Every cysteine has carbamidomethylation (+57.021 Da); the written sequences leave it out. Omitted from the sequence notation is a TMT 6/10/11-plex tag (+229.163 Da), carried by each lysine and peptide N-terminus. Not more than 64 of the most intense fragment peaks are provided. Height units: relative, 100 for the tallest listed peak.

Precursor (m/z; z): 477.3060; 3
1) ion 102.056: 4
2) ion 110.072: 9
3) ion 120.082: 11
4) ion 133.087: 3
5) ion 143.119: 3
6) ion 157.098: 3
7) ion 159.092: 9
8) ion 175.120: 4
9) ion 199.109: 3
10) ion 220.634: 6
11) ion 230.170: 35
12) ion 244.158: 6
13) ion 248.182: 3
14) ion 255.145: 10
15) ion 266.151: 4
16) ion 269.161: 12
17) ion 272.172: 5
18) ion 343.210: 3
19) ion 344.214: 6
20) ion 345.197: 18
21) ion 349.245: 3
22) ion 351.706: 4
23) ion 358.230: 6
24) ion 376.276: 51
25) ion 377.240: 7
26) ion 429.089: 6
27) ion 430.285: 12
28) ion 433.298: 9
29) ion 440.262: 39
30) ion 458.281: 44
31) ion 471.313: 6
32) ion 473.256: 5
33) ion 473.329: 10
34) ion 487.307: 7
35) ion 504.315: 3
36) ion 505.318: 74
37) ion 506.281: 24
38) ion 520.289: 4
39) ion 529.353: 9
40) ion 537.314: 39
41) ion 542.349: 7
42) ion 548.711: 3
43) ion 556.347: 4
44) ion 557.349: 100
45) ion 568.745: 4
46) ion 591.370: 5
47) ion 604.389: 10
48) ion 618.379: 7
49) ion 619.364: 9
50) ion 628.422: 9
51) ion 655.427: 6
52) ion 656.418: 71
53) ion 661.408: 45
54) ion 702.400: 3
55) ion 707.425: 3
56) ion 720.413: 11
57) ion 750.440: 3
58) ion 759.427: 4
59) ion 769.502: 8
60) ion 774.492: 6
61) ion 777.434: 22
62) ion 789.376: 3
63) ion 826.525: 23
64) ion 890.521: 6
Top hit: DIVVLGVEK
Match confidence: 99%
Modifications: only the fixed ones
Chemical formula: C60[13C]8H118N12[15N]2O18
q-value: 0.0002
Precursor neutral mass: 1428.896 Da
Stretches of unproven order: none
Fragment assignments:
1) ion 102.056: 4 = imm E
2) ion 110.072: 9 = ?
3) ion 120.082: 11 = ?
4) ion 133.087: 3 = ?
5) ion 143.119: 3 = ?
6) ion 157.098: 3 = int. GV
7) ion 159.092: 9 = ?
8) ion 175.120: 4 = ?
9) ion 199.109: 3 = ?
10) ion 220.634: 6 = ?
11) ion 230.170: 35 = whole tag
12) ion 244.158: 6 = y2-18(2+)
13) ion 248.182: 3 = ?
14) ion 255.145: 10 = ?
15) ion 266.151: 4 = ?
16) ion 269.161: 12 = ?
17) ion 272.172: 5 = ?
18) ion 343.210: 3 = ?
19) ion 344.214: 6 = ?
20) ion 345.197: 18 = b1
21) ion 349.245: 3 = ?
22) ion 351.706: 4 = ?
23) ion 358.230: 6 = ?
24) ion 376.276: 51 = y1
25) ion 377.240: 7 = ?
26) ion 429.089: 6 = ?
27) ion 430.285: 12 = a2
28) ion 433.298: 9 = ?
29) ion 440.262: 39 = ?
30) ion 458.281: 44 = b2
31) ion 471.313: 6 = ?
32) ion 473.256: 5 = ?
33) ion 473.329: 10 = ?
34) ion 487.307: 7 = y2-18
35) ion 504.315: 3 = ?
36) ion 505.318: 74 = y2
37) ion 506.281: 24 = ?
38) ion 520.289: 4 = ?
39) ion 529.353: 9 = a3
40) ion 537.314: 39 = ?
41) ion 542.349: 7 = ?
42) ion 548.711: 3 = ?
43) ion 556.347: 4 = ?
44) ion 557.349: 100 = b3
45) ion 568.745: 4 = ?
46) ion 591.370: 5 = ?
47) ion 604.389: 10 = y3
48) ion 618.379: 7 = ?
49) ion 619.364: 9 = ?
50) ion 628.422: 9 = a4
51) ion 655.427: 6 = ?
52) ion 656.418: 71 = b4
53) ion 661.408: 45 = y4
54) ion 702.400: 3 = ?
55) ion 707.425: 3 = ?
56) ion 720.413: 11 = ?
57) ion 750.440: 3 = ?
58) ion 759.427: 4 = ?
59) ion 769.502: 8 = b5
60) ion 774.492: 6 = y5
61) ion 777.434: 22 = ?
62) ion 789.376: 3 = ?
63) ion 826.525: 23 = b6
64) ion 890.521: 6 = ?

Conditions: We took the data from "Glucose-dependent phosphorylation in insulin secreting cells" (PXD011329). The sample was obtained from Rattus norvegicus. RIPA lysis, TCEP reduction, iodoacetamide alkylation, methanol/chloroform precipitation, trypsin/LysC digestion, TMT10plex labelling and pooling, TiO2 phosphopeptide enrichment; nano RP-LC MS/MS on an LTQ Orbitrap Elite with C18 PepMap columns. Sample conditions: strain: INS-1E; material: cell lysate; medium: Krebs-Ringer bicarbonate HEPES buffer; multiplexed conditions: high glucose 16.7 mM and low glucose 2.5 mM at 5, 30 and 60 min. Digested with trypsin. What were the spectra measured on? LTQ Orbitrap Elite.